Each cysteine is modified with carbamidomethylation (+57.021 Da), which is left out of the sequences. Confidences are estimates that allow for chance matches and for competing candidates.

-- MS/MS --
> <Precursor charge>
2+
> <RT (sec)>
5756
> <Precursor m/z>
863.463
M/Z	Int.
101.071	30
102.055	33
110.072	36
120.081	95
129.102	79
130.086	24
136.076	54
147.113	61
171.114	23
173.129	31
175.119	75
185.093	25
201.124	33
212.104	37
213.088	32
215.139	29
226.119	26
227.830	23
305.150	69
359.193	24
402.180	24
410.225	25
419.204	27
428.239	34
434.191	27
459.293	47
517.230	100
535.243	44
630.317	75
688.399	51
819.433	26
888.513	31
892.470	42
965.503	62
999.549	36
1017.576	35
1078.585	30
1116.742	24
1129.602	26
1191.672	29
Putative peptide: [Formyl]-YLETLLYSQQQLAK (confidence 90%)
Mods: formylation on the N-terminus; Monoisotopic mass: 1724.8985 Da; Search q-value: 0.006; Taxon: Homo sapiens; Order not shown by the fragments: Y1-L2, Y7-Q10, Q11-A13
Peaks accounted for:
mz,ion
147.113,y1
459.293,y4
965.503,y8
1078.585,y9
1191.672,y10
305.150,b2
434.191,b3
535.243,b4
129.102,y1-18
130.086,y1-17
201.124,y2-17
517.230,b4-18
630.317,b5-18
215.139,internal-TL
101.071,immonium Q
102.055,immonium E
136.076,immonium Y

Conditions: organism=Homo sapiens. Digestion was done with trypsin. MS instrument: Q Exactive Plus | fragmentation: HCD.